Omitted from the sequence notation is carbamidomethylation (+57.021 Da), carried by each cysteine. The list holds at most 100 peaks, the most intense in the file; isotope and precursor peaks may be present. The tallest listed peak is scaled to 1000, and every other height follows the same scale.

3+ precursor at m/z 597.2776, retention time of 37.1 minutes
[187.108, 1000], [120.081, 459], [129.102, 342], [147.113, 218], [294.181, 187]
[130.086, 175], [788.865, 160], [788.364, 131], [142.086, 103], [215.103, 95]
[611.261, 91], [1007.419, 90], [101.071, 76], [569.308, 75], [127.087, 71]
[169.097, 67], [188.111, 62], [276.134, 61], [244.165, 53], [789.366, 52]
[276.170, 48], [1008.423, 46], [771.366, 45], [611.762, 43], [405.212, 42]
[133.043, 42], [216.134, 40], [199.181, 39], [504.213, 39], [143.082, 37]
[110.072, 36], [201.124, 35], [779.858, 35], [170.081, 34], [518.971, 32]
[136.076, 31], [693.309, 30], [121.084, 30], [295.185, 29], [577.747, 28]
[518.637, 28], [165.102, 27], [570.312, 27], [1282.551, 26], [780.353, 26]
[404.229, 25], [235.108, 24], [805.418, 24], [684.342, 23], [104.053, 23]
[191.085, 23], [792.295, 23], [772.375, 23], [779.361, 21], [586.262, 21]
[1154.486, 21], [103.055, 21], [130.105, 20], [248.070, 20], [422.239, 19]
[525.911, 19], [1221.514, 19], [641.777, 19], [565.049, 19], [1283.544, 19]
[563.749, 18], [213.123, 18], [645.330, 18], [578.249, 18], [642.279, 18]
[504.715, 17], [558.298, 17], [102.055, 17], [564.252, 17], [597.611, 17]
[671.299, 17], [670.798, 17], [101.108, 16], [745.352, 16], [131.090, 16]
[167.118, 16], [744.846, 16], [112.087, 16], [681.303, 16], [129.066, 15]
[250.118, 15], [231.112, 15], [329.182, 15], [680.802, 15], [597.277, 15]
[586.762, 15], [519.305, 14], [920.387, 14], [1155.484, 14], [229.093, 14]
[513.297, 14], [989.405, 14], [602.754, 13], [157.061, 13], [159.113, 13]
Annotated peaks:
101.071  immonium Q
101.108  immonium K
102.055  immonium E
112.087  immonium R-NH3
120.081  immonium F
121.084  immonium F iso1
129.102  y(1)-H2O
130.086  y(1)-NH3
130.105  y(1)-H2O iso1
131.090  y(1)-NH3 iso1
133.043  immonium C(cam)
147.113  y(1)
187.108  a(2)
188.111  a(2) iso1
215.103  b(2)
216.134  SK internal
248.070  SC internal
276.134  FQ internal
276.170  y(2)-H2O
294.181  y(2)
295.185  y(2) iso1
404.229  y(3)-H2O
405.212  y(3)-NH3
422.239  y(3)
525.911  y(13)³⁺
569.308  y(4)
570.312  y(4) iso1
597.277  parent³⁺
597.611  parent³⁺ iso1
602.754  y(10)²⁺
611.261  b(11)²⁺
611.762  b(11)²⁺ iso1
680.802  y(11)²⁺
681.303  y(11)²⁺ iso1
744.846  y(12)²⁺
745.352  y(12)²⁺ iso1
771.366  y(6)
772.375  y(6) iso1
779.361  y(13)-H2O²⁺
779.858  y(13)-NH3²⁺
788.364  y(13)²⁺
788.865  y(13)²⁺ iso1
789.366  y(13)²⁺ iso2
1221.514  b(11)
Matches:
* DVSKREGSCSDFQFK: very strong
Modified residues: only the fixed ones | Matched intensity: 72% | Cleavages seen: 9 of 14 | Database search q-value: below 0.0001 | Protein: Protein POF1B (Pof1b, Q8K4L4) | Location: 486-500

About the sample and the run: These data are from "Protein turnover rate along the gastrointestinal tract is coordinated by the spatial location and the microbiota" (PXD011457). Organism(s): Mus musculus. The sample: fraction: SAX fraction pH 11. The proteins had been digested by trypsin. The experiment used HCD for fragmentation.